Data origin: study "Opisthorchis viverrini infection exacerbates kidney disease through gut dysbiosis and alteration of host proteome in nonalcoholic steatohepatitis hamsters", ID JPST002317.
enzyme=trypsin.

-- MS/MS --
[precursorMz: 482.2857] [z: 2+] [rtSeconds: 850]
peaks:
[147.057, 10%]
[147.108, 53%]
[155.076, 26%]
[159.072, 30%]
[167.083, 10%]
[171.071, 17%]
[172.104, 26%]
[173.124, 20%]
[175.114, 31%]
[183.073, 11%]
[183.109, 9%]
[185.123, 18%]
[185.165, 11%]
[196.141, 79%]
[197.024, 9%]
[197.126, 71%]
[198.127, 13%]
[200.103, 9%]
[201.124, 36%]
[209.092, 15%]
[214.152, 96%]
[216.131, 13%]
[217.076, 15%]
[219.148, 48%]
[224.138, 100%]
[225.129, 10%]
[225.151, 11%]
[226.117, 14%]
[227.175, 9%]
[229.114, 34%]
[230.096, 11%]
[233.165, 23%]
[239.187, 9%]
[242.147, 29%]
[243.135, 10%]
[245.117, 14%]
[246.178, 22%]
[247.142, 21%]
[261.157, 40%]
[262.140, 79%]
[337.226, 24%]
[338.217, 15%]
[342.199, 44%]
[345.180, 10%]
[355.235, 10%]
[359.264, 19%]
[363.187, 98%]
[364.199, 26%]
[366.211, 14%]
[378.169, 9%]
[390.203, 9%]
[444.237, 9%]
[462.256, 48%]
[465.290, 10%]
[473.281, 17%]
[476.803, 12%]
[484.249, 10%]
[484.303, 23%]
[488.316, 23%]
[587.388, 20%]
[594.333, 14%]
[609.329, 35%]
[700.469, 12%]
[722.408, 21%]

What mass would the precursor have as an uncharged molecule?
962.557 Da; that is (m/z − 1.00728) times 2.

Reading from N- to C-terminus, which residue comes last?
K, lysine.

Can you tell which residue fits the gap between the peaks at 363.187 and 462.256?
The peaks are 99.069 apart, matching valine (V) with residue mass 99.068.

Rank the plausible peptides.
QLIFVTDK (confidence 0.99)

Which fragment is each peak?
183.109 -> int(VT-18), 201.124 -> int(VT), 214.152 -> a2, 219.148 -> int(FV-28), 224.138 -> b2-18, 227.175 -> int(LI), 233.165 -> int(IF-28), 242.147 -> b2, 245.117 -> y2-17, 247.142 -> int(FV), 261.157 -> int(IF), 262.140 -> y2, 337.226 -> b3-18, 345.180 -> y3-18, 355.235 -> b3, 363.187 -> y3, 462.256 -> y4, 473.281 -> precursor-18^2+, 609.329 -> y5, 722.408 -> y6

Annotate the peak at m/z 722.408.
The annotation at m/z 722.408 is y6, which stands for the last 6 residues (IFVTDK), charge 1+.

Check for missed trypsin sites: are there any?
None.